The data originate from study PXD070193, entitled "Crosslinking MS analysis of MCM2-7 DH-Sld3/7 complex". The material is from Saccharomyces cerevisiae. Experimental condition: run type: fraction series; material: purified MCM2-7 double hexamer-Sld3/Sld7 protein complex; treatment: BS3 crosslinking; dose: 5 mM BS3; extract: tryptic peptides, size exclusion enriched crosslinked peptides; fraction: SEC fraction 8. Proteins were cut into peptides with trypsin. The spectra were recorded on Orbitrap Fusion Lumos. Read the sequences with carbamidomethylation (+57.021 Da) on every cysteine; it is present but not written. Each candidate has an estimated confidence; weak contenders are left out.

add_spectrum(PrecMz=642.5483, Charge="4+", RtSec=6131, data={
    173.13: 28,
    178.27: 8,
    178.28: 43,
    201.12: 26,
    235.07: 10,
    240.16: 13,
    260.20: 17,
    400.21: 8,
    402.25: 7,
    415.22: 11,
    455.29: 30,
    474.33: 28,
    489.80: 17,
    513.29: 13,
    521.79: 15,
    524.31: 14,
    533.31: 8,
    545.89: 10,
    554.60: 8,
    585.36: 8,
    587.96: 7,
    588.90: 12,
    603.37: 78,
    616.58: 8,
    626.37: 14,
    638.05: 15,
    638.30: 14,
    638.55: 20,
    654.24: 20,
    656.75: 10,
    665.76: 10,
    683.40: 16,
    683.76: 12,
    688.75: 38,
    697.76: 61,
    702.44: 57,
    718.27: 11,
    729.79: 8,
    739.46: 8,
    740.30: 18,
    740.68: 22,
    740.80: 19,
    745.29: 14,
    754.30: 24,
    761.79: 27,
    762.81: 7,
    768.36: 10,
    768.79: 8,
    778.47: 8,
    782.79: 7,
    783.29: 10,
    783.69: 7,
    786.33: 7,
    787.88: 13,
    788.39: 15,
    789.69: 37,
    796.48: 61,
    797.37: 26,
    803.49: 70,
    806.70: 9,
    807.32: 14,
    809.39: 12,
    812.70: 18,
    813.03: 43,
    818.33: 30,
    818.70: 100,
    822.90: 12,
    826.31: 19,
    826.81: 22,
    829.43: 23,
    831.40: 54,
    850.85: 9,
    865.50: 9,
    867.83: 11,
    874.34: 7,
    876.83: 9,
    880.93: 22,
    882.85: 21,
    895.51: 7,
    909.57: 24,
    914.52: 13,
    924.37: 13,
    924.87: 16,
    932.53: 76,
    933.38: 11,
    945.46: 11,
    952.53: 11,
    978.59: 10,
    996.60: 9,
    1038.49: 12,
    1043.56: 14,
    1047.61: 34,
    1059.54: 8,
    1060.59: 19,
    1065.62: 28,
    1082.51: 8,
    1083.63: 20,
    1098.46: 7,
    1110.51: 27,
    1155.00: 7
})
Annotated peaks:
y_2 260.20
y_4 474.33
y_5 603.37
y_6 702.44
y_7 803.49
y_7^2 402.25
y_8 932.53
y_9 1060.59
y_13^2 787.88
y_14^2 831.40
y_15^2 880.93
y_16^2 945.46
y_18^2 1038.49
y_20^2 1110.51
b_2 201.12
b_8 807.32
y_5-18 585.36
y_8-18 914.52
y_9-17 1043.56
y_9-18^2 521.79
a_2 173.13
precursor-18^4 638.05
precursor-17^4 638.30
precursor-17^4 13C 638.55
y_13^2 13C 788.39
Best match: ISM(ox)GSGEEVSFESLQETVETLLK plus a calcium ion in place of two protons (+37.947 Da), site not determined 90%
Source protein: Mitochondrial morphogenesis protein SLD7 (SLD7, Q08457)
Location: 230-252